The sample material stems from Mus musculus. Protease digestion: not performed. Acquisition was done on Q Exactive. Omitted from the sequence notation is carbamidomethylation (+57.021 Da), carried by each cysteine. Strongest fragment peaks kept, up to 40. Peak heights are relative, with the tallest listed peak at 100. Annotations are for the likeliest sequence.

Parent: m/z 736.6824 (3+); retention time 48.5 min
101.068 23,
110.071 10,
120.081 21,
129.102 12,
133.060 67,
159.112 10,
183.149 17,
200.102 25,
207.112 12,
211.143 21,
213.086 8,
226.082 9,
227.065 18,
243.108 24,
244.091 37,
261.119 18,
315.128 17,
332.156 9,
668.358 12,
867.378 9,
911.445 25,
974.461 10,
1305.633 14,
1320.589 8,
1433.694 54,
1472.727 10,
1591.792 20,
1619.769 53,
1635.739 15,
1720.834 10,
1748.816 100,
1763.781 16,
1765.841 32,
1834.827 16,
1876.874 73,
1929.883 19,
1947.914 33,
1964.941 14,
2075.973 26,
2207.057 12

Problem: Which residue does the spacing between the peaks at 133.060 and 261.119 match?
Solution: Here the gap is 128.059, a match for glutamine (Q) with its residue mass of 128.059.

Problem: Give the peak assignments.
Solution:
imm H 110.071
y1 133.060
a2 183.149
internal-QA 200.102
b2 211.143
y2-H2O 243.108
y2-NH3 244.091
y2 261.119
y3-NH3 315.128
y3 332.156
b6 668.358
b9 911.445
b18++ 974.461
b13 1305.633
b14 1433.694
b15 1619.769
b16 1748.816
b17 1876.874
b18 1947.914
b19 2075.973

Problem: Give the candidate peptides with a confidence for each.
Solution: LPLSQEAGDVSAHQWEQAQN
Certainty: high, 98%

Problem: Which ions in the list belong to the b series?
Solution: b2, b6, b9, b13, b14, b15, b16, b17, b18 and b19.

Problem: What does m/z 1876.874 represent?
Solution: The peak at m/z 1876.874 belongs to b17, i.e. the first 17 residues (LPLSQEAGDVSAHQWEQ), charge 1+.

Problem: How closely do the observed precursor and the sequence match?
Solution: The computed m/z is 736.6821; the error is therefore +0.5 ppm.

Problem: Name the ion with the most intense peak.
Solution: m/z 1748.816 is identified as b16, representing the first 16 residues (LPLSQEAGDVSAHQWE), charge 1+.